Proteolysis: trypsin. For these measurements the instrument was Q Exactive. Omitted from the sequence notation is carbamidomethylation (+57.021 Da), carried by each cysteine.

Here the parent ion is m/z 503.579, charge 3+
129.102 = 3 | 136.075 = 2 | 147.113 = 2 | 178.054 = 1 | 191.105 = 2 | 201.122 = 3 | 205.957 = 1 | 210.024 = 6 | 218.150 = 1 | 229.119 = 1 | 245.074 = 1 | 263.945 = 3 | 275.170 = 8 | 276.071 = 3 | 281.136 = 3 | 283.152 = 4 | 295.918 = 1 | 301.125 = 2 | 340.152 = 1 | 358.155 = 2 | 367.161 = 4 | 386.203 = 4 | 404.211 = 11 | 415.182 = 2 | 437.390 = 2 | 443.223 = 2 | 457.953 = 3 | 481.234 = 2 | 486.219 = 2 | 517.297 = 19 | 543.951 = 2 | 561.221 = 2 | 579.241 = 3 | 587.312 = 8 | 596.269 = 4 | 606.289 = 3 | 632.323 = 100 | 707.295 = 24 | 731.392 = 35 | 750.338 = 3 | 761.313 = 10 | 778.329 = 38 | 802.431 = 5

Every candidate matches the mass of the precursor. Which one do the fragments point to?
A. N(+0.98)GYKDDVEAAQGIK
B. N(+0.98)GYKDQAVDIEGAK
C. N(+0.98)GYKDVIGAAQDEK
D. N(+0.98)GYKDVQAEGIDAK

N(+0.98)GYKDQAVDIEGAK, option B. b and y ions with a match: 3 for A, 12 for B, 3 for C and 5 for D.

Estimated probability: 98%
Assigned peaks: y6 at 632.323, b7 at 778.329, y7 at 731.392, b6 at 707.295, y5 at 517.297, y4 at 404.211, b7-NH3 at 761.313, y3 at 275.170, y11²⁺ at 587.312, y8 at 802.431, y4-H2O at 386.203, y2-NH3 at 201.122, a7 at 750.338, b5 at 579.241, y1-H2O at 129.102, b5-H2O at 561.221, immonium Y at 136.075, internal-DIEG at 415.182, internal-KDQA at 443.223, y1 at 147.113, y2 at 218.150, internal-DI at 229.119